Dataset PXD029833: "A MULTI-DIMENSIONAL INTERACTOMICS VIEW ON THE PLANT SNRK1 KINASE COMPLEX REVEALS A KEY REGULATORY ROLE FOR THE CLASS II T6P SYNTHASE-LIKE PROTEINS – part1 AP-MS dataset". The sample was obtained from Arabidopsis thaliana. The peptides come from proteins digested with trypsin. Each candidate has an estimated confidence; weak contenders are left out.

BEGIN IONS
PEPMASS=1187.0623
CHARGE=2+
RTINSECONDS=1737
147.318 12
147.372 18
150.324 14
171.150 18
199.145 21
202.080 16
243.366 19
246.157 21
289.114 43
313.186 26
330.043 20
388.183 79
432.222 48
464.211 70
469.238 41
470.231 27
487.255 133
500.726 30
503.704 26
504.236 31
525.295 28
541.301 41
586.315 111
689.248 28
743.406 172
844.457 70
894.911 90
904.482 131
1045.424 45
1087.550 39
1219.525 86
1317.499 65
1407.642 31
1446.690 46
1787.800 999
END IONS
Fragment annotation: 246.157 (y2 +AR), 432.222 (y4 +GE), 743.406 (y7 +PTL), 844.457 (y8 +T), 1087.550 (y10 +NE), 1446.690 (y14), 1787.800 (y17 +PDE), 199.145 (b2 +VV), 487.255 (b5 +SSN), 586.315 (b6 +V), 469.238 (b5-H2O), 470.231 (b5-NH3), 171.150 (a2), 289.114 (int SSN), 388.183 (int VSSN)
What it could be: {"VVSSNVPDENSSANETPTLGEAR": "highly likely"}
Chemical formula: C96H157N29O41 | Error: +0.4 ppm | Intensity explained: 69% | Bond coverage: 9 of 22 | Measured neutral mass: 2372.110 Da | Order not shown by the fragments: S3-N5, P7-E9, N10-A13, N14-E15, P17-L19, G20-E21, A22-R23